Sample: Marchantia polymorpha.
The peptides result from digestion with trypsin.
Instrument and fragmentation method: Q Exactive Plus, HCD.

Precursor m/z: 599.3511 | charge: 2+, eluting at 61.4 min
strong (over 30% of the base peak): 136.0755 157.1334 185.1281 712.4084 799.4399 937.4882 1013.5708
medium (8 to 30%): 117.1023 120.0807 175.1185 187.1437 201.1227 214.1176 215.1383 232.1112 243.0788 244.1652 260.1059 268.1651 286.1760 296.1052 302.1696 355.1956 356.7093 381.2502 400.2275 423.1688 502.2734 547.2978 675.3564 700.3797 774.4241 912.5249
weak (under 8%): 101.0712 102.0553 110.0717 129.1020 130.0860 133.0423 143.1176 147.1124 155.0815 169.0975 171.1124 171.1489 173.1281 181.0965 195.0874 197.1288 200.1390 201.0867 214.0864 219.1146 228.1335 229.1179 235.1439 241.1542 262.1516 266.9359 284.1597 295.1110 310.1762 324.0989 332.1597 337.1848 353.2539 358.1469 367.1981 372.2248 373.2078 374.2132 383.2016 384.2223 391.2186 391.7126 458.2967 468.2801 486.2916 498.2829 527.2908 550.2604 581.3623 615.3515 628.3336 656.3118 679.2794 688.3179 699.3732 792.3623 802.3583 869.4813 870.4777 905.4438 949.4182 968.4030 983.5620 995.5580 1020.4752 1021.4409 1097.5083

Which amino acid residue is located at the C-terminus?
Arginine (R).

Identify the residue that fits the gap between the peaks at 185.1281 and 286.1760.
The step is 101.0479; threonine (T) has residue mass 101.0477 and matches it.

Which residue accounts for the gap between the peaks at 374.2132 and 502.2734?
Gap of 128.0602 observed, consistent with residue mass 128.0586 for glutamine (Q).

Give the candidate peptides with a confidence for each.
AITLSPIQAQR
ID confidence: 99%
Close rivals: nothing close

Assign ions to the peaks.
ion	m/z
y6	712.41
y7	799.44
a2	157.13
y9	1013.57
b2	185.13
b3	286.18
y7^2	400.23
b3-18	268.17
y8	912.52
int. IT-28	187.14
y1	175.12
y6^2	356.71
int. IT	215.14
b4-18	381.25
y4	502.27
int. TLS	302.17
int. LS	201.12
y3	374.21
int. TLS-18	284.16
imm(Q)	101.07
b5	486.29
y7-18^2	391.22
y5	615.35
int. LS-28	173.13
a5	458.30
b5-18	468.28
y9-18	995.56
int. IT-18	197.13
y9-18^2	498.28
y7-17^2	391.71

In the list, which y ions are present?
y1, y3, y4, y5, y6, y7, y8 and y9.

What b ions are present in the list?
b2, b3 and b5.

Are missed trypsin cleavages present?
The peptide contains none.